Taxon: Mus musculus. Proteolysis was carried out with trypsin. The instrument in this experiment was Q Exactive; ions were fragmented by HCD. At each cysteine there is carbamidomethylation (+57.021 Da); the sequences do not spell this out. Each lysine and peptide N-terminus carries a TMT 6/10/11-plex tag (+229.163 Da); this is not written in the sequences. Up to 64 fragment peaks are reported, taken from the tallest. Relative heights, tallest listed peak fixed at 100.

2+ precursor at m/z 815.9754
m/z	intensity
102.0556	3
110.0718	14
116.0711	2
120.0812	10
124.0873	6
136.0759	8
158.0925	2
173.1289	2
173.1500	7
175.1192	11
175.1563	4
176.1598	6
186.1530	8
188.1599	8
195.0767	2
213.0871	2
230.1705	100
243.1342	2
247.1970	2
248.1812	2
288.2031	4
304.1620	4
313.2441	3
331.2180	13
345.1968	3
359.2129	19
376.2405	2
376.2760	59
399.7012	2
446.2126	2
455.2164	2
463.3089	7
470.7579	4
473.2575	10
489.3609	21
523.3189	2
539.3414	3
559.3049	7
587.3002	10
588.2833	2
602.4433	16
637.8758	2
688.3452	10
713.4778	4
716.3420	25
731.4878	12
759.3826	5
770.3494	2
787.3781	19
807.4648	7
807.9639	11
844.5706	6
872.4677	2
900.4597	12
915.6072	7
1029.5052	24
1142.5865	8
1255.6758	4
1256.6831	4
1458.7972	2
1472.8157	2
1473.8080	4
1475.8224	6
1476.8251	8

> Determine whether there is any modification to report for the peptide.
No.

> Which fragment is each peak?
- Imm-E, 102.0556
- cleaved tag, 230.1705
- internal LE, 243.1342
- a1, 331.2180
- b1, 359.2129
- y1, 376.2760
- b2, 473.2575
- y2, 489.3609
- a3, 559.3049
- b3, 587.3002
- y3, 602.4433
- a4, 688.3452
- y4-H2O, 713.4778
- b4, 716.3420
- y4, 731.4878
- a5, 759.3826
- b5-NH3, 770.3494
- b5, 787.3781
- prec-NH3++, 807.4648
- prec-NH3++ 13C, 807.9639
- y5, 844.5706
- a6, 872.4677
- b6, 900.4597
- y6, 915.6072
- b7, 1029.5052
- b8, 1142.5865
- b9, 1255.6758
- b9 13C, 1256.6831

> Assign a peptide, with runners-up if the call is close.
ENNEALELLK
Match confidence: confident, 99%

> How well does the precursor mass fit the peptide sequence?
Calc. m/z 815.9744, error +1.2 ppm.